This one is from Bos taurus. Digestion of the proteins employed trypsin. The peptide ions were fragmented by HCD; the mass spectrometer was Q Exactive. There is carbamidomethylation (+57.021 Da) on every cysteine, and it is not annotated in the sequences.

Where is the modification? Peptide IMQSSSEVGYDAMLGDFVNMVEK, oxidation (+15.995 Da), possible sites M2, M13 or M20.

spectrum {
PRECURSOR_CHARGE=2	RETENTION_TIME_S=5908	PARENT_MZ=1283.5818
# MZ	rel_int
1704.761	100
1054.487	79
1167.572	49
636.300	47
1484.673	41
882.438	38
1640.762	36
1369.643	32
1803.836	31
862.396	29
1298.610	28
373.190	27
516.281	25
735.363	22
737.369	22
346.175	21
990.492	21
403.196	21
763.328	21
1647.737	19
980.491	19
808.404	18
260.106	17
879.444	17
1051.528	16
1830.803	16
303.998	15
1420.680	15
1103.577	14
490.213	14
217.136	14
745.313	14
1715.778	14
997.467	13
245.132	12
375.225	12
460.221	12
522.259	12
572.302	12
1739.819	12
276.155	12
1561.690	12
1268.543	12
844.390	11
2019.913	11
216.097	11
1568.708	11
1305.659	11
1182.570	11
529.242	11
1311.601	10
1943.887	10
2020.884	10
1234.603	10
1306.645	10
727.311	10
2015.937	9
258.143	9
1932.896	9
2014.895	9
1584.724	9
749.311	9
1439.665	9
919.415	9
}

Supporting ion data: y5 at 636.300, y9 at 1054.487 and y10 at 1167.572. Fit: M20, not M13. The fragment evidence, y9 at 1054.487, y10 at 1167.572 and y15 at 1704.761, agrees with M20 but not with M2. IMQSSSEVGYDAMLGDFVNM[Oxidation]VEK, modified at M20.

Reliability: firm
Identified fragments: 276.155 [y2], 375.225 [y3], 522.259 [y4], 636.300 [y5], 735.363 [y6], 882.438 [y7], 997.467 [y8], 1054.487 [y9], 1167.572 [y10], 1298.610 [y11], 1369.643 [y12], 1484.673 [y13], 1647.737 [y14], 1704.761 [y15], 1803.836 [y16], 2019.913 [y18], 245.132 [b2], 373.190 [b3], 460.221 [b4], 763.328 [b7], 862.396 [b8], 919.415 [b9], 1268.543 [b12], 258.143 [y2-H2O], 572.302 [y5-CH4SO], 990.492 [y9-CH4SO], 1103.577 [y10-CH4SO], 1234.603 [y11-CH4SO], 1420.680 [y13-CH4SO], 1640.762 [y15-CH4SO], 1739.819 [y16-CH4SO], 529.242 [b5-H2O], 745.313 [b7-H2O], 844.390 [b8-H2O], 217.136 [a2], 216.097 [int. QS], 260.106 [int. MQ]